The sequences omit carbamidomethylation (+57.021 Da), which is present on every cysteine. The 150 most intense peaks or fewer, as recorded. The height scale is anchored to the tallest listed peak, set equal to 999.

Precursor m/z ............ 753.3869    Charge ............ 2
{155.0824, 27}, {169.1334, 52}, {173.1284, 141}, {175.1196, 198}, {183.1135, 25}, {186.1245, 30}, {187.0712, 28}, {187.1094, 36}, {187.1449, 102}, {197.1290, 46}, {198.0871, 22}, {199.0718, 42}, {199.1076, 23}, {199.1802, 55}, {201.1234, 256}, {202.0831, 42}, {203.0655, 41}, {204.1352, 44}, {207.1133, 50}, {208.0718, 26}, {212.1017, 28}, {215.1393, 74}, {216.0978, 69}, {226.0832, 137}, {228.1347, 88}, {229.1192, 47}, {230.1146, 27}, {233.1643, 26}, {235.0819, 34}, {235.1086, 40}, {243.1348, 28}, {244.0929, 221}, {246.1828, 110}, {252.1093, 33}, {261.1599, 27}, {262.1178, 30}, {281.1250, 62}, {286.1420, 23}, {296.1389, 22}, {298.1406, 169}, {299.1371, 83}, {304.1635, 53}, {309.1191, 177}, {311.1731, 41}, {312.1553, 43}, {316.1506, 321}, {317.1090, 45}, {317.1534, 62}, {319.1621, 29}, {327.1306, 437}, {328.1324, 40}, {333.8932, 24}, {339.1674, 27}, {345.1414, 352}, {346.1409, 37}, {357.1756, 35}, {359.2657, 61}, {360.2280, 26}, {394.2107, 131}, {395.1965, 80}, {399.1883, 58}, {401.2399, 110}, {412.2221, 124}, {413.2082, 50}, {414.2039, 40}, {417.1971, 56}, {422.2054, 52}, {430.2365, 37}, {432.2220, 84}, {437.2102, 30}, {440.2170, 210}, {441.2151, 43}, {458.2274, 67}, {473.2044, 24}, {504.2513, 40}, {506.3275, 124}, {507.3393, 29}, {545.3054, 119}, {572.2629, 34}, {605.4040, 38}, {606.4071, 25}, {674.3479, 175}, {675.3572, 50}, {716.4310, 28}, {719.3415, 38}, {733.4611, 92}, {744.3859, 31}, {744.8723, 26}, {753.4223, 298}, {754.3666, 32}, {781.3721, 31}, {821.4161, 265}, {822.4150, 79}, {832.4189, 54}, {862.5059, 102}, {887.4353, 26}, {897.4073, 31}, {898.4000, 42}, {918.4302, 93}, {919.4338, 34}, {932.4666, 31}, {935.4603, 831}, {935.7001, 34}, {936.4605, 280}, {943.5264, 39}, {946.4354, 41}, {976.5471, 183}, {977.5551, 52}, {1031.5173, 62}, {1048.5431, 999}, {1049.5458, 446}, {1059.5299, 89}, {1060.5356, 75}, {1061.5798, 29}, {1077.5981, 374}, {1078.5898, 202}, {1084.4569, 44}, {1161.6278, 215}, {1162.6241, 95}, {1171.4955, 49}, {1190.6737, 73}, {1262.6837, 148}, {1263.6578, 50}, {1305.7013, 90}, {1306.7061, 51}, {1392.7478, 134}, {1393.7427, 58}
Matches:
#1 ENTIINFEIQER: 99%
PTMs: none | Formula: C65H104N18O23 | Calculated mass: 1504.7522 Da | Precursor error: +4.7 ppm | Matched intensity: 50% | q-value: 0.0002 | Observed mass: 1504.759 Da | Residues whose order the peaks leave open: E1-N2
Peaks accounted for:
| m/z | ion |
|---|---|
| 175.1196 | y1 |
| 187.1449 | internal TI-CO |
| 197.1290 | internal TI-H2O |
| 215.1393 | internal TI |
| 216.0978 | a2 |
| 226.0832 | b2-H2O |
| 228.1347 | internal IN |
| 243.1348 | internal EI |
| 244.0929 | b2 |
| 262.1178 | internal NF |
| 304.1635 | y2 |
| 327.1306 | b3-H2O |
| 328.1324 | b3-H2O 13C |
| 345.1414 | b3 |
| 432.2220 | y3 |
| 440.2170 | b4-H2O |
| 458.2274 | b4 |
| 545.3054 | y4 |
| 674.3479 | y5 |
| 675.3572 | y5 13C |
| 744.3859 | parent-H2O++ |
| 744.8723 | parent-NH3++ |
| 821.4161 | y6 |
| 822.4150 | y6 13C |
| 832.4189 | b7 |
| 918.4302 | y7-NH3 |
| 919.4338 | y7-NH3 13C |
| 935.4603 | y7 |
| 936.4605 | y7 13C |
| 1031.5173 | y8-NH3 |
| 1048.5431 | y8 |
| 1049.5458 | y8 13C |
| 1161.6278 | y9 |
| 1162.6241 | y9 13C |
| 1262.6837 | y10 |
Likely interfering peptide: ISDITNEQVFLVK, charge 2, m/z 753.42; its peaks: b2 201.1234, y2 246.1828, b3 316.1506, y3 359.2657, y5 605.4040, y6 733.4611, y7 862.5059, y8 976.5471, y9 1077.5981, y10 1190.6737, y11 1305.7013, y12 1392.7478

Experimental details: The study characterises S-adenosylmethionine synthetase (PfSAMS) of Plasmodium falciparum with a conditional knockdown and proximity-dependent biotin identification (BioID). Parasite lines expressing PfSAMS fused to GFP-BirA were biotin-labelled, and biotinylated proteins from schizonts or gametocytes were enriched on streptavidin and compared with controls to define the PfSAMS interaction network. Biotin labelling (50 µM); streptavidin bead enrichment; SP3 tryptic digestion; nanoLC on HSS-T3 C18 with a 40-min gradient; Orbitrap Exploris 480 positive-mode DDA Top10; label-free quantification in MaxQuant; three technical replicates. Sample conditions: organism: Plasmodium falciparum; strain: NF54; extract: streptavidin pull-down of biotinylated proteins; method: nanoLC-MS/MS Orbitrap Exploris 480 DDA positive mode. Protease used: trypsin. MS2 fragmentation method: HCD.